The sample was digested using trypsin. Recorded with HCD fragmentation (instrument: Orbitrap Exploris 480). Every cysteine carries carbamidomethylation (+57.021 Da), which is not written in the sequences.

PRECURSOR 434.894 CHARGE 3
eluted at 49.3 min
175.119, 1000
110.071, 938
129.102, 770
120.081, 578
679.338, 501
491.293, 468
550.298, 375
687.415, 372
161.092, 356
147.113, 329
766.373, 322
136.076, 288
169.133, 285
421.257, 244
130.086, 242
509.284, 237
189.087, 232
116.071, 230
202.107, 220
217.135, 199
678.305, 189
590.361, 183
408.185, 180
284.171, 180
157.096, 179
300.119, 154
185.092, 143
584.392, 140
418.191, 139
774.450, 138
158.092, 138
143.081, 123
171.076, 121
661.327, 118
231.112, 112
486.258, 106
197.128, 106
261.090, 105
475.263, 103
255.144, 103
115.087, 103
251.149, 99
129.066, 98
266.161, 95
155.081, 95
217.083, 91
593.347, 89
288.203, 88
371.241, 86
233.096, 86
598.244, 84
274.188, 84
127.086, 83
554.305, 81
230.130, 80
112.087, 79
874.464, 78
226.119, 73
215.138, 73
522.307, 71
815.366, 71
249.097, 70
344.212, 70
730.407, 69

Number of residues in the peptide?
The peptide has 12 residues.

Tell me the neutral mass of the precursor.
By the relation M = (m/z − 1.00728) × 3, M is 1301.660 Da.

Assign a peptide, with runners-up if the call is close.
PSDTQSPVSTKR [secure]

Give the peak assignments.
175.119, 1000 y1
110.071, 938 unassigned
129.102, 770 unassigned
120.081, 578 unassigned
679.338, 501 unassigned
491.293, 468 y4
550.298, 375 unassigned
687.415, 372 y6
161.092, 356 unassigned
147.113, 329 unassigned
766.373, 322 unassigned
136.076, 288 unassigned
169.133, 285 unassigned
421.257, 244 unassigned
130.086, 242 unassigned
509.284, 237 unassigned
189.087, 232 unassigned
116.071, 230 unassigned
202.107, 220 unassigned
217.135, 199 unassigned
678.305, 189 unassigned
590.361, 183 y5
408.185, 180 unassigned
284.171, 180 unassigned
157.096, 179 a2
300.119, 154 b3
185.092, 143 b2
584.392, 140 unassigned
418.191, 139 unassigned
774.450, 138 y7
158.092, 138 y1-NH3
143.081, 123 unassigned
171.076, 121 unassigned
661.327, 118 unassigned
231.112, 112 unassigned
486.258, 106 unassigned
197.128, 106 unassigned
261.090, 105 unassigned
475.263, 103 unassigned
255.144, 103 unassigned
115.087, 103 unassigned
251.149, 99 unassigned
129.066, 98 unassigned
266.161, 95 unassigned
155.081, 95 unassigned
217.083, 91 unassigned
593.347, 89 unassigned
288.203, 88 unassigned
371.241, 86 unassigned
233.096, 86 unassigned
598.244, 84 b6-H2O
274.188, 84 unassigned
127.086, 83 unassigned
554.305, 81 unassigned
230.130, 80 unassigned
112.087, 79 R-NH3 immonium
874.464, 78 unassigned
226.119, 73 unassigned
215.138, 73 unassigned
522.307, 71 unassigned
815.366, 71 unassigned
249.097, 70 unassigned
344.212, 70 y6(2+)
730.407, 69 unassigned

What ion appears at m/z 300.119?
m/z 300.119 represents b3, namely the first 3 residues (PSD), charge 1+.

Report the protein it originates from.
Myb-binding protein 1A (Mybbp1a, Q7TPV4), residues 1159 to 1170.

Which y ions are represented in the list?
y1, y4, y5, y6 and y7.